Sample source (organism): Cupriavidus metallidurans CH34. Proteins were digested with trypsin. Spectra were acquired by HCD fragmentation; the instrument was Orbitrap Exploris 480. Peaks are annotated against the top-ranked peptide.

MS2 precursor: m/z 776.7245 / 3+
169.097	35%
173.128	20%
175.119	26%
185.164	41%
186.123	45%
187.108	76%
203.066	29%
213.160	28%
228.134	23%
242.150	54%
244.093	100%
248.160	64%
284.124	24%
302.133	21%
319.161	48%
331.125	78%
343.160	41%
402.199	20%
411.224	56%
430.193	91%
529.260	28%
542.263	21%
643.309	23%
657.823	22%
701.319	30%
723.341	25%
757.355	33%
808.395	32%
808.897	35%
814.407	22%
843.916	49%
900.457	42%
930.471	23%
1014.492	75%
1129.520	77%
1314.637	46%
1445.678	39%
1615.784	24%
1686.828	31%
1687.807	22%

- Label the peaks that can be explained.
  248.160  y(2)
411.224  y(3)
542.263  y(4)
643.309  y(5)
757.355  y(6)
1014.492  y(9)
1129.520  y(10)
1314.637  y(11)
657.823  y(11)++
1445.678  y(12)
723.341  y(12)++
1615.784  y(14)
808.395  y(14)++
1686.828  y(15)
843.916  y(15)++
900.457  y(16)++
187.108  b(2)
302.133  b(3)
430.193  b(4)
529.260  b(5)
169.097  b(2)-H2O
284.124  b(3)-H2O
402.199  a(4)
185.164  int(VI-CO)
203.066  int(SD)
213.160  int(VI)
228.134  int(QV)
242.150  int(IAG)
244.093  int(DQ)
331.125  int(SDQ)
343.160  int(DQV)
808.897  y(14)++ iso1

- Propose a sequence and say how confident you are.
  - VSDQVIAGLMK[Carbamidomethyl]DGSINTMYTK - 90%